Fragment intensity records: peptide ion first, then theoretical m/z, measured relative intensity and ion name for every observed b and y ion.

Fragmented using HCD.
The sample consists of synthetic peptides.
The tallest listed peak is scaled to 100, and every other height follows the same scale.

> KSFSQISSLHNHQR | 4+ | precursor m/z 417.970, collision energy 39
[
175.119	85 <y1>
216.134	6 <b2>
303.178	94 <y2>
346.173	67 <y5^2>
363.203	9 <b3>
402.715	12 <y6^2>
440.236	44 <y3>
446.231	17 <y7^2>
450.235	22 <b4>
489.747	46 <y8^2>
546.289	9 <y9^2>
554.279	100 <y4>
578.293	25 <b5>
691.338	58 <y5>
]

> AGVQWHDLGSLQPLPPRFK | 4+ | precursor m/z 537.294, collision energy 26
[
129.066	6 <b2>
147.113	4 <y1>
228.134	5 <b3>
322.698	15 <y5^2>
356.193	1 <b4>
427.766	14 <y7^2>
454.225	1 <b8^2>
491.795	1 <y8^2>
526.251	9 <b10^2>
547.335	5 <y4>
548.337	1 <y9^2>
582.793	14 <b11^2>
597.662	5 <y15^3>
620.364	4 <y11^2>
640.348	6 <y16^3>
644.388	100 <y5>
646.823	29 <b12^2>
673.371	6 <y17^3>
692.378	17 <y18^3>
695.349	3 <b13^2>
734.420	1 <y13^2>
757.472	2 <y6>
802.949	2 <y14^2>
854.525	33 <y7>
907.442	2 <b8>
964.464	2 <b9>
1051.496	6 <b10>
1164.580	4 <b11>
1292.638	1 <b12>
]

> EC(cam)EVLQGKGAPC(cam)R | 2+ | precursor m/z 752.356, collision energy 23
[
175.119	14 <y1>
290.081	9 <b2>
419.123	28 <b3>
432.202	73 <y3>
493.764	7 <y9^2>
503.239	9 <y4>
518.192	30 <b4>
543.298	23 <y10^2>
560.261	90 <y5>
607.819	20 <y11^2>
631.276	23 <b5>
687.834	47 <y12^2>
745.377	100 <y7>
759.334	30 <b6>
816.356	6 <b7>
873.436	62 <y8>
944.451	15 <b8>
986.520	60 <y9>
1001.472	15 <b9>
1072.509	42 <b10>
1085.588	15 <y10>
1214.631	9 <y11>
]

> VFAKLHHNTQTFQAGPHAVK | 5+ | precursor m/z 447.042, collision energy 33
[
147.113	69 <y1>
227.642	9 <y4^2>
246.181	25 <y2>
247.144	52 <b2>
276.169	39 <y5^2>
304.679	43 <y6^2>
317.218	47 <y3>
318.181	10 <b3>
318.843	6 <y9^3>
340.198	47 <y7^2>
350.194	8 <b9^3>
392.881	3 <b10^3>
404.227	8 <y8^2>
417.243	5 <b7^2>
426.563	8 <b11^3>
446.276	3 <b4>
454.277	37 <y4>
474.264	19 <b8^2>
477.761	10 <y9^2>
524.788	34 <b9^2>
528.285	5 <y10^2>
551.330	42 <y5>
558.282	13 <y15^3>
559.360	8 <b5>
588.817	30 <b10^2>
608.352	83 <y6>
639.341	20 <b11^2>
679.389	100 <y7>
696.419	10 <b6>
807.447	24 <y8>
833.478	5 <b7>
947.521	3 <b8>
954.516	7 <y9>
1055.563	3 <y10>
]

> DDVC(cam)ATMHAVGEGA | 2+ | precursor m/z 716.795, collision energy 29
[
147.076	90 <y2>
231.061	100 <b2>
330.130	86 <b3>
333.140	33 <y4>
501.194	20 <b9^2>
640.305	51 <y7>
771.345	65 <y8>
872.393	46 <y9>
930.344	25 <b8>
943.430	58 <y10>
1001.382	87 <b9>
1100.450	96 <b10>
1103.461	76 <y11>
1157.471	30 <b11>
]

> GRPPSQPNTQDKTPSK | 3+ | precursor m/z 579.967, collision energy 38
[
147.113	17 <y1>
214.130	45 <b2>
234.145	18 <y2>
311.183	12 <b3>
312.167	10 <b6^2>
331.198	54 <y3>
432.245	16 <y4>
495.267	37 <b5>
558.288	15 <y10^2>
560.340	11 <y5>
623.326	100 <b6>
675.367	21 <y6>
704.352	16 <b13^2>
762.886	10 <y14^2>
803.426	12 <y7>
834.422	11 <b8>
904.473	19 <y8>
1115.569	14 <y10>
]

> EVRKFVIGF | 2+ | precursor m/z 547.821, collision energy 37
[
166.086	64 <y1>
223.108	62 <y2>
229.118	2 <b2>
330.695	7 <b5^2>
336.192	12 <y3>
380.229	12 <b6^2>
385.219	13 <b3>
436.771	4 <b7^2>
465.282	3 <b8^2>
483.300	3 <y8^2>
513.314	17 <b4>
660.383	45 <b5>
759.451	100 <b6>
866.525	2 <y7>
872.535	25 <b7>
929.557	11 <b8>
]

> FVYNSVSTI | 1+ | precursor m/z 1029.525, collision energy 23
[
247.144	12 <b2>
320.182	4 <y3>
410.207	10 <b3>
419.250	3 <y4>
506.282	8 <y5>
524.250	30 <b4>
611.282	58 <b5>
620.325	20 <y6>
710.351	100 <b6>
783.388	41 <y7>
797.383	35 <b7>
898.430	26 <b8>
]